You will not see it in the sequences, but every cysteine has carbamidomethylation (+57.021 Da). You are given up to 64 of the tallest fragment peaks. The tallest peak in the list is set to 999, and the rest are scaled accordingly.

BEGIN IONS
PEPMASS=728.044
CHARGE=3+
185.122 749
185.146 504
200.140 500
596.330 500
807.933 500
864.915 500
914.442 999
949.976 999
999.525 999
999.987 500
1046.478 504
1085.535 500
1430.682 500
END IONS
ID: ALVAVNLASEEPYHNALNEK
Reliability: high, 90%
Not ruled out: none
Monoisotopic mass: 2181.1066 Da | Backbone bonds with an ion: 5 of 19 | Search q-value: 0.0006 | Source protein: Universal stress protein E (uspE, P0AAC2) | Residues the ladder does not order: A1-V3, N6-A8, S9-E11, P12-K20
Matched peaks: y9 at 1085.535, y12 at 1430.682, y15 2+ at 864.915, y16 2+ at 914.442, y17 2+ at 949.976

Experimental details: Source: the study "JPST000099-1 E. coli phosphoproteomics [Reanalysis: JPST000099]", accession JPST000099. Derived from Escherichia coli. The sample: extract: phosphopeptide enrichment. enzyme=trypsin. Spectra from TripleTOF 5600.